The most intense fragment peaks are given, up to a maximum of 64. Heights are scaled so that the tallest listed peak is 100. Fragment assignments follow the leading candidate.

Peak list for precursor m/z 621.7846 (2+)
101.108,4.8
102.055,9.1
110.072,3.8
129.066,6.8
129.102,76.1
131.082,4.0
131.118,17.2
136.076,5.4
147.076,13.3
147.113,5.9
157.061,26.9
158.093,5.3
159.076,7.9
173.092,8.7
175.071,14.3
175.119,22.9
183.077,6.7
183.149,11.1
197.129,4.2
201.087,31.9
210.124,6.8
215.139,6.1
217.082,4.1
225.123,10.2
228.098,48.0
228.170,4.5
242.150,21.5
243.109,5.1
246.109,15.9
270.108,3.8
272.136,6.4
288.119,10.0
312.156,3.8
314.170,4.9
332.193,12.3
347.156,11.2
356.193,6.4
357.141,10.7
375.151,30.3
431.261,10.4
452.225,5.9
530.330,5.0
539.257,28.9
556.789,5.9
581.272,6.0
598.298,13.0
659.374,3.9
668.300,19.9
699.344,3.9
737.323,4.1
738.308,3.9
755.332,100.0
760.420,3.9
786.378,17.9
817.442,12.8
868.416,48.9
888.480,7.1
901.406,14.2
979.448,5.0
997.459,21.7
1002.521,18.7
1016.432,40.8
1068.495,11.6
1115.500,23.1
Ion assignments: 175.119 = y1 +R, 452.225 = y3 +YN, 539.257 = y4 +S, 668.300 = y5 +E, 755.332 = y6 +S, 868.416 = y7 +I, 997.459 = y8 +E, 1068.495 = y9 +A, 175.071 = b2 +SS, 246.109 = b3 +A, 375.151 = b4 +E, 158.093 = y1-NH3, 272.136 = y2-NH3, 737.323 = y6-H2O, 738.308 = y6-NH3, 979.448 = y8-H2O, 157.061 = b2-H2O, 228.098 = b3-H2O, 357.141 = b4-H2O, 147.076 = a2, 347.156 = a4, 131.082 = SA-CO internal, 159.076 = SA internal, 173.092 = AE-CO internal, 183.077 = AE-H2O internal, 201.087 = AE internal, 217.082 = SE internal, 270.108 = SAE-H2O internal, 288.119 = SAE internal, 314.170 = AEI internal, 102.055 = immonium E, 136.076 = immonium Y
First choice: SSAEISESYNR
How sure: 0.99
Alternative assignments: none
Elemental formula: C50H79N15O22
Calculated mass: 1241.5524 Da
Intensity explained: 58%
Cleavages seen: 8 of 10
Order not fixed by the main ion series: Y9-N10
Probable co-eluting peptide: IQNAGTEVVNAK, 2+, precursor 622.34. Ions: 147.113 = y1, 242.150 = b2, 332.193 = y3, 356.193 = b3, 431.261 = y4, 530.330 = y5, 659.374 = y6, 760.420 = y7, 817.442 = y8, 888.480 = y9, 1002.521 = y10

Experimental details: Organism of origin: Macrostomum lignano. Sample conditions: strain: DV1. Proteolysis was carried out with trypsin. Precursors were fragmented using HCD; instrument: Q Exactive.